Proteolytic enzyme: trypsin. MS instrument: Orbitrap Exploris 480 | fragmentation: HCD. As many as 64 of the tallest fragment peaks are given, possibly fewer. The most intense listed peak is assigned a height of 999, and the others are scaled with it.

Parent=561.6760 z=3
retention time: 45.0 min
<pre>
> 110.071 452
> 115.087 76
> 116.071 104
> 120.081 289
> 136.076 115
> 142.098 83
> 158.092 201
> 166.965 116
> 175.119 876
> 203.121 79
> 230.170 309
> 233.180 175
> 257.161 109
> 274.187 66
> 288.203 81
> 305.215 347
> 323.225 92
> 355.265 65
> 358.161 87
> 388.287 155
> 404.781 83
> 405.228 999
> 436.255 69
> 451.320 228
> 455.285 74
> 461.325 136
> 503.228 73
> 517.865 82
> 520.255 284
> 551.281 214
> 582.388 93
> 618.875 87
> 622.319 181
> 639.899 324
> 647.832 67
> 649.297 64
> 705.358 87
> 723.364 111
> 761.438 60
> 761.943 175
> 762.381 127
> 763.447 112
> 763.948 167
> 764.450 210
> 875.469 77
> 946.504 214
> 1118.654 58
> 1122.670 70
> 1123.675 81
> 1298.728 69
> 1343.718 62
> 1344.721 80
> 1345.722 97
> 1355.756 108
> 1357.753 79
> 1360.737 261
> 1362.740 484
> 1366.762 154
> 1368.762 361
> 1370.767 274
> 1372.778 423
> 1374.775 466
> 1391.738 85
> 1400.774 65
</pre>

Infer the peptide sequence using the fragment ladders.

The precursor m/z of 561.6760 at charge 3+ translates to a neutral mass of 1682.006 Da.

y ladder from the C-terminus, baseline water + proton = 19.018:
y1 175.119: +156.101 = R
y2 274.187: +99.068 = V
y3 405.228: +131.041 = M
y4 520.255: +115.027 = D
y5 649.297: +129.042 = E
y6 762.381: +113.084 = L/I
y7 875.469: +113.088 = L/I
y8 946.504: +71.035 = A
MH+ minus the last y ion: 736.51 = K(+304.21) with the terminal +304.21

Assigned peptide [TMTpro]-K[TMTpro]AILEDMVR, theoretical mass 1682.005 Da. The ladders do not distinguish L from I.

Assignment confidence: 99%
Explained peaks: 158.092 is y1-NH3 | 175.119 is y1 | 257.161 is y2-NH3 | 274.187 is y2 | 305.215 is intact tag | 358.161 is LED internal | 404.781 is b2^2 | 405.228 is y3 | 461.325 is b3^2 | 503.228 is y4-NH3 | 517.865 is b4^2 | 520.255 is y4 | 582.388 is b5^2 | 639.899 is b6^2 | 649.297 is y5 | 762.381 is y6 | 875.469 is y7 | 946.504 is y8